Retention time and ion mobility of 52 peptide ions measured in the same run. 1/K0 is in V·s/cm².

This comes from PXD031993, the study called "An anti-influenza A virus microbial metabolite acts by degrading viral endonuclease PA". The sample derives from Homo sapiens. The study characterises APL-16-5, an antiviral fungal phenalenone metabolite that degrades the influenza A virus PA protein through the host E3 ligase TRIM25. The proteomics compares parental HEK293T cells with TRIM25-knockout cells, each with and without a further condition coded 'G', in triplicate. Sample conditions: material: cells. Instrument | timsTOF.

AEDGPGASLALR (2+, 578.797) RT 29.6 min; 1/K0 = 0.892
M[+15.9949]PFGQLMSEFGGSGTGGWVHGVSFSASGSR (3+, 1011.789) RT 77.3 min; 1/K0 = 1.090
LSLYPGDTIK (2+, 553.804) RT 43.9 min; 1/K0 = 0.890
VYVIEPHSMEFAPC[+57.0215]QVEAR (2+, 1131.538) RT 52.0 min; 1/K0 = 1.259
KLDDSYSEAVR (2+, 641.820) RT 15.2 min; 1/K0 = 0.955
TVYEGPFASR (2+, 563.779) RT 33.3 min; 1/K0 = 0.893
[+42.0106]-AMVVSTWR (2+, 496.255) RT 63.4 min; 1/K0 = 0.841
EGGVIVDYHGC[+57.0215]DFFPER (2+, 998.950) RT 53.8 min; 1/K0 = 1.160
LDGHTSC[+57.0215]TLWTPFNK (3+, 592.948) RT 50.4 min; 1/K0 = 0.827
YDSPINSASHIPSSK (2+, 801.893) RT 24.4 min; 1/K0 = 1.055
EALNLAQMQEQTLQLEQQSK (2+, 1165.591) RT 62.6 min; 1/K0 = 1.286
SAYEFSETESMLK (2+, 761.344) RT 47.1 min; 1/K0 = 1.033
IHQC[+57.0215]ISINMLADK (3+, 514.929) RT 41.6 min; 1/K0 = 0.765
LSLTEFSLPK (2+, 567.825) RT 64.2 min; 1/K0 = 0.904
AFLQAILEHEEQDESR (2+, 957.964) RT 59.0 min; 1/K0 = 1.165
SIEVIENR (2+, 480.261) RT 21.6 min; 1/K0 = 0.839
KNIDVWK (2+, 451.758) RT 17.2 min; 1/K0 = 0.802
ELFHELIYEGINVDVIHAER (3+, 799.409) RT 73.2 min; 1/K0 = 1.049
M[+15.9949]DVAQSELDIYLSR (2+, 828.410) RT 57.4 min; 1/K0 = 1.083
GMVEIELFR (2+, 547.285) RT 64.7 min; 1/K0 = 0.888
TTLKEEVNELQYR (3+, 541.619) RT 35.0 min; 1/K0 = 0.835
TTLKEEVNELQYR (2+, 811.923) RT 34.9 min; 1/K0 = 1.095
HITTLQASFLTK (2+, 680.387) RT 40.4 min; 1/K0 = 1.009
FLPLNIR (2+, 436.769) RT 51.8 min; 1/K0 = 0.829
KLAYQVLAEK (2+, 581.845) RT 26.6 min; 1/K0 = 0.921
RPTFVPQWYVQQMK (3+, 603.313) RT 53.7 min; 1/K0 = 0.857
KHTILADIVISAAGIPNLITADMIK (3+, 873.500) RT 88.7 min; 1/K0 = 0.988
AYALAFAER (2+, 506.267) RT 41.0 min; 1/K0 = 0.874
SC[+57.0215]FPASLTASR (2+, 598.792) RT 34.4 min; 1/K0 = 0.897
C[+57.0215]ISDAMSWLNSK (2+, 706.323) RT 58.9 min; 1/K0 = 0.982
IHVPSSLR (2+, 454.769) RT 20.1 min; 1/K0 = 0.833
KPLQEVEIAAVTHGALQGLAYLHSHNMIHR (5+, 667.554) RT 70.1 min; 1/K0 = 0.908
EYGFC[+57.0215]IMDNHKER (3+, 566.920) RT 29.5 min; 1/K0 = 0.842
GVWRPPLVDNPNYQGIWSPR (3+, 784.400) RT 65.7 min; 1/K0 = 0.948
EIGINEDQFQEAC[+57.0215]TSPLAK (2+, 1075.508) RT 50.7 min; 1/K0 = 1.242
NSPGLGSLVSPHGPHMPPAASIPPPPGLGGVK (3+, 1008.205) RT 60.8 min; 1/K0 = 1.136
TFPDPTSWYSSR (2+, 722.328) RT 56.1 min; 1/K0 = 1.004
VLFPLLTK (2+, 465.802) RT 68.3 min; 1/K0 = 0.812
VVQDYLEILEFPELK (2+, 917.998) RT 85.8 min; 1/K0 = 1.134
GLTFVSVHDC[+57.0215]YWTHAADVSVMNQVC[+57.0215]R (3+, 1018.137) RT 63.5 min; 1/K0 = 1.129
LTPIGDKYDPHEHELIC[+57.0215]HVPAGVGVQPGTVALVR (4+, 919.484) RT 52.5 min; 1/K0 = 0.984
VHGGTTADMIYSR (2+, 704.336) RT 18.6 min; 1/K0 = 0.984
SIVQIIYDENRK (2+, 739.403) RT 45.7 min; 1/K0 = 1.037
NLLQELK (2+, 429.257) RT 41.7 min; 1/K0 = 0.818
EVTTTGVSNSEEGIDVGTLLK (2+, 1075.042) RT 60.1 min; 1/K0 = 1.237
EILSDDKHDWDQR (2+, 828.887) RT 19.9 min; 1/K0 = 1.055
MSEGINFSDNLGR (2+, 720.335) RT 43.3 min; 1/K0 = 0.977
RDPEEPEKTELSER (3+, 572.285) RT 8.9 min; 1/K0 = 0.870
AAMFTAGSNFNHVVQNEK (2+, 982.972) RT 37.2 min; 1/K0 = 1.235
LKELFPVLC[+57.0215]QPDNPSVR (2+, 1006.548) RT 56.8 min; 1/K0 = 1.189
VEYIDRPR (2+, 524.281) RT 12.1 min; 1/K0 = 0.875
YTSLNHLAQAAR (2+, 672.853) RT 21.4 min; 1/K0 = 0.994